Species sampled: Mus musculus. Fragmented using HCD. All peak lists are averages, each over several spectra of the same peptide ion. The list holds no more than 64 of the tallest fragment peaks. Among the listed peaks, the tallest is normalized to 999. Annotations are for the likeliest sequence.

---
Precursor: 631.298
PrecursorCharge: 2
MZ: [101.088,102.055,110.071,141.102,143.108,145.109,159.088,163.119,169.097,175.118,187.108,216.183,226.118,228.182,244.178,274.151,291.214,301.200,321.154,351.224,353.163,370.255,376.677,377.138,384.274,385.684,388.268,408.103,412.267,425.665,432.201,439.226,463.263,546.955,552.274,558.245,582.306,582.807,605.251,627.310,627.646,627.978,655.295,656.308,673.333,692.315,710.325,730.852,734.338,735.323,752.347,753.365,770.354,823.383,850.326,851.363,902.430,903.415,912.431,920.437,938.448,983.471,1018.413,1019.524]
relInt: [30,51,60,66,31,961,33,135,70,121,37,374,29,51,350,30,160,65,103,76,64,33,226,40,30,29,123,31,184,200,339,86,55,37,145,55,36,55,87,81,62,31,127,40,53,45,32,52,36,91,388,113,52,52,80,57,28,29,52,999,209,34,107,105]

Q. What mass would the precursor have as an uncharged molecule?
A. 1260.581 Da, the result of (m/z minus 1.00728) times 2.

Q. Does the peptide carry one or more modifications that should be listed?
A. Yes, namely an iTRAQ 4-plex tag on the N-terminus, phosphorylation on S7 and carbamidomethylation on C9.

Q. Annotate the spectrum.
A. y1 +R = 175.118; y3 +PC(cam) = 432.201; y6²⁺ +PGS(ph) = 377.138; y7 +P = 850.326; y7²⁺ = 425.665; y9 +PA = 1018.413; b1 +(itraq4)-V = 244.178; b3 +PA = 412.267; y5-H3PO4 = 558.245; y6-H3PO4 = 655.295; y7-H3PO4 = 752.347; y7-H3PO4²⁺ = 376.677; y8-H3PO4 = 823.383; y9-H3PO4 = 920.437; a1 = 216.183; a3 = 384.274; precursor-H3PO4²⁺ = 582.306; int(PA-CO) = 141.102; int(PA) = 169.097; tag ion = 145.109; y6-H3PO4 iso1 = 656.308

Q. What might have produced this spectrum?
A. (itraq4)-VPAPPGS(ph)PC(cam)R
Match probability: 99%
Other contenders: nothing close

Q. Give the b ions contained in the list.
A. b1 and b3.

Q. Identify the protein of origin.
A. Protein PML (Pml, Q60953), residues 11 to 20.

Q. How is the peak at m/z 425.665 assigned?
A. Peak m/z 425.665 -> y7²⁺: the last 7 residues (PPGSPCR), charge 2+.

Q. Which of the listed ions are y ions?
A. y1, y3, y6, y7 and y9.